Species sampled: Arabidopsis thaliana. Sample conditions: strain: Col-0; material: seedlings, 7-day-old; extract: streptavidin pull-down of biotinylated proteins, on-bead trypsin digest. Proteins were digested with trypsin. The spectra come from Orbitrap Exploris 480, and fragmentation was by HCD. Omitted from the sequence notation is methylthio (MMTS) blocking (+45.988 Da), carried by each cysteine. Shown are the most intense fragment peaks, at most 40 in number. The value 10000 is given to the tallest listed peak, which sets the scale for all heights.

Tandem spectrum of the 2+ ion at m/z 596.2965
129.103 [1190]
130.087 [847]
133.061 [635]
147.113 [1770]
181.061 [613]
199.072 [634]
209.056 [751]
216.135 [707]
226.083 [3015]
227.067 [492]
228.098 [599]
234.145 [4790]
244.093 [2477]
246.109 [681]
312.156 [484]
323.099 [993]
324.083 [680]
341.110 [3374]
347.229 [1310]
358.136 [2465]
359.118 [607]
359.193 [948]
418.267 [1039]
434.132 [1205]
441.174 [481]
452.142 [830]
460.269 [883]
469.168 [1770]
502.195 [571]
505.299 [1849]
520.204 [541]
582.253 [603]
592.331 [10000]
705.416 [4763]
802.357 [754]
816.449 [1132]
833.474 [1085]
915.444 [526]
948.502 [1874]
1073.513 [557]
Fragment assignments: [(147.11, "y_1+"), (234.15, "y_2+"), (347.23, "y_3+"), (418.27, "y_4+"), (505.30, "y_5+"), (592.33, "y_6+"), (705.42, "y_7+"), (833.47, "y_8+"), (948.50, "y_9+"), (244.09, "b_2+"), (359.12, "b_3+"), (129.10, "y_1-H2O+"), (130.09, "y_1-NH3+"), (216.14, "y_2-H2O+"), (816.45, "y_8-NH3+"), (226.08, "b_2-H2O+"), (227.07, "b_2-NH3+"), (341.11, "b_3-H2O+"), (469.17, "b_4-H2O+"), (582.25, "b_5-H2O+"), (228.10, "int. SSA-H2O"), (246.11, "int. SSA"), (358.14, "int. NDQ"), (359.19, "int. ISSA")]
Interpretation: ENDQISSAISK
Match probability: 99%
Not ruled out: none
Mods: none | Molecular formula: C48H82N14O21 | Monoisotopic mass: 1190.5779 Da | Error: +0.5 ppm | Bonds covered: 9 of 10 | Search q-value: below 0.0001 | Order taken from the database: E1-N2